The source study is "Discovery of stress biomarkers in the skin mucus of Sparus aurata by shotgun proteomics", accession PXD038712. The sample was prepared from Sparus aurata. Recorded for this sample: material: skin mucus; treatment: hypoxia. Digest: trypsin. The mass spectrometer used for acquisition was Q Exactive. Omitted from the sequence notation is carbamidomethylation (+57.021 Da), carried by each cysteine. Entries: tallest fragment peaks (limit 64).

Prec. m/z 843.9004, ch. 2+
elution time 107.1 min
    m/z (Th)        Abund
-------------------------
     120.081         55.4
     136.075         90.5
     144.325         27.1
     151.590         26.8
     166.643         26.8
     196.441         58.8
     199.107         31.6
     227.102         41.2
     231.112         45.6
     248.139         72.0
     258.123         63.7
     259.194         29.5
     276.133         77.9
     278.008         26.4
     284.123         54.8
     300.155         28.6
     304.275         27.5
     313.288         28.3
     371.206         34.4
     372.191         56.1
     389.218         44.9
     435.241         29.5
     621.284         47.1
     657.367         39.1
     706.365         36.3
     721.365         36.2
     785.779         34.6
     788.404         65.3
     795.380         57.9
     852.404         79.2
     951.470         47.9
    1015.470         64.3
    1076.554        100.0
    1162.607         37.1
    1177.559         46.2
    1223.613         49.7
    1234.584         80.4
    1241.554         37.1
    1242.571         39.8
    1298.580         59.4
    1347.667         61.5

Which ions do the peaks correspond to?
mz,ion
721.365,y7
852.404,y8
1015.470,y9
621.284,y11²⁺
1298.580,y12
276.133,b2
389.218,b3
657.367,y7-CH4SO
788.404,y8-CH4SO
951.470,y9-CH4SO
1177.559,y11-CH4SO
1234.584,y12-CH4SO
1347.667,y13-CH4SO
258.123,b2-H2O
371.206,b3-H2O
372.191,b3-NH3
248.139,a2
199.107,PE-CO internal
227.102,PE internal
284.123,GPE internal
120.081,immonium F
136.075,immonium Y

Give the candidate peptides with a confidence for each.
QFLGPEYMGAM(ox)ASLR
Confidence in the match: 0.99
Other candidates: none found

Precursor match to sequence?
theoretical_mz=843.9026; error=-2.5 ppm.

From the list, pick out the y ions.
y7, y8, y9, y11 and y12.